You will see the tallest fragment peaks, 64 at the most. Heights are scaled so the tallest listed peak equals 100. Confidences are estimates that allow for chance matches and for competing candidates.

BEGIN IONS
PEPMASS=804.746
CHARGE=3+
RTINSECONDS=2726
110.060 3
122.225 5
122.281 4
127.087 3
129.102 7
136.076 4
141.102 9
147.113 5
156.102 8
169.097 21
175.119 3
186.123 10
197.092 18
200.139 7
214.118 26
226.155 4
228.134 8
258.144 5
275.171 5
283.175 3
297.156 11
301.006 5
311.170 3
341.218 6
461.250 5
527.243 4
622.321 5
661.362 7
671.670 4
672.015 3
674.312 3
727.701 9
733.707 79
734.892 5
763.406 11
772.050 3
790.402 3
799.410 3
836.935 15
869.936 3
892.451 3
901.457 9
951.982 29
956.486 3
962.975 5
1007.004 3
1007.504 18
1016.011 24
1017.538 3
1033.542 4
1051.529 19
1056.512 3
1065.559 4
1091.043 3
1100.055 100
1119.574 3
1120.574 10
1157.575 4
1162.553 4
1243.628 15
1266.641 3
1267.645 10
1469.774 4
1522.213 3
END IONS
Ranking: {"VNPAQTEFGPKPENLEK(+72.02)WQK": "90%"}
Elemental formula: C109H166N28O34 | Theoretical neutral mass: 2411.2121 Da | Bond coverage: 16 of 19 | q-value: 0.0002 | Neutral mass: 2411.216 Da
Ions assigned: y1-H2O+ 129.102, int(PA-CO) 141.102, y1+ 147.113, int(PA) 169.097, a2+ 186.123, b2-NH3+ 197.092, int(NL-CO) 200.139, b2+ 214.118, int(PK) 226.155, int(NL) 228.134, y2-NH3+ 258.144, y2+ 275.171, a3+ 283.175, int(PAQ) 297.156, b3+ 311.170, y3+ 461.250, int(PAQTE) 527.243, y9++ 622.321, y4+ 661.362, int(PAQTEF) 674.312, y18+++ 733.707, y11++ 734.892, y12++ 763.406, y5+ 790.402, y13++ 836.935, y14-H2O++ 892.451, y14++ 901.457, y15++ 951.982, y16-H2O++ 1007.004, y16-NH3++ 1007.504, y16++ 1016.011, y7+ 1017.538, y17++ 1051.529, y18-H2O++ 1091.043, y18++ 1100.055, y9+ 1243.628, b12+ 1266.641

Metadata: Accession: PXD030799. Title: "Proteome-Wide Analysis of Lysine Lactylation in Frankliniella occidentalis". Sample origin: Frankliniella sp. BIOUG14947-G11. The sample: material: whole insect; extract: anti-lactyllysine immunoaffinity enrichment. Proteolytic enzyme: trypsin. The mass spectrometer used was Q Exactive HF, with HCD as the fragmentation method.